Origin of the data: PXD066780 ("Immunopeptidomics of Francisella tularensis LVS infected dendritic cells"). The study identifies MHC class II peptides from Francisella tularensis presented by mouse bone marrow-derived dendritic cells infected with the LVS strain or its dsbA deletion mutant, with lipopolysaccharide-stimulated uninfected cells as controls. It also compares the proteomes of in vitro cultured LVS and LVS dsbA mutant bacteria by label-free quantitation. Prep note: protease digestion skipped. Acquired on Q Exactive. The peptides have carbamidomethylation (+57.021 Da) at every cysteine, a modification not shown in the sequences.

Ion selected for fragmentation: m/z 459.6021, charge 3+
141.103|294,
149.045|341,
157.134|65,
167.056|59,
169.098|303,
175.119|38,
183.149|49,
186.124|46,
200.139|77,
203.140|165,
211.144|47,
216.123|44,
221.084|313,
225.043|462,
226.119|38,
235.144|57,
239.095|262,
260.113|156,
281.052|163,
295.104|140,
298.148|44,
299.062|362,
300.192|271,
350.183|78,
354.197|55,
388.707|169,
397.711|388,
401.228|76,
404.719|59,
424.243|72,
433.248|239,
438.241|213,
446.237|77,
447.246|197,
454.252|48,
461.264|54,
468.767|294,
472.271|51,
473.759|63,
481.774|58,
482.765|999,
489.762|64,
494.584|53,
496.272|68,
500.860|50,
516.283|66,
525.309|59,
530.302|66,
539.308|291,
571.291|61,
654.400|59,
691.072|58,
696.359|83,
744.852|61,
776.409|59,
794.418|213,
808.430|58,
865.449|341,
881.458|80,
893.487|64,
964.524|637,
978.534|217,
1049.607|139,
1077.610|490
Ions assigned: 203.14 (y2 +AI), 300.19 (y3 +P), 354.20 (b7++), 794.42 (b8 +S), 397.71 (b8++), 893.49 (b9 +V), 447.25 (b9++), 964.52 (b10 +A), 482.77 (b10++), 1077.61 (b11 +L), 539.31 (b11++), 776.41 (b8-H2O), 388.71 (b8-H2O++), 438.24 (b9-H2O++), 473.76 (b10-H2O++), 530.30 (b11-H2O++), 1049.61 (a11), 141.10 (internal-PA-CO), 169.10 (internal-PA), 183.15 (internal-LP-CO), 186.12 (internal-GK), 211.14 (internal-LP)
Possible peptides:
1) VGKVEHGSVALPAI [0.90]
Elemental formula: C62H105N17O18
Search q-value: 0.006
Protein's organism: Mus musculus
Observed mass: 1375.784 Da
Order not shown by the fragments: V1-G7, A13-I14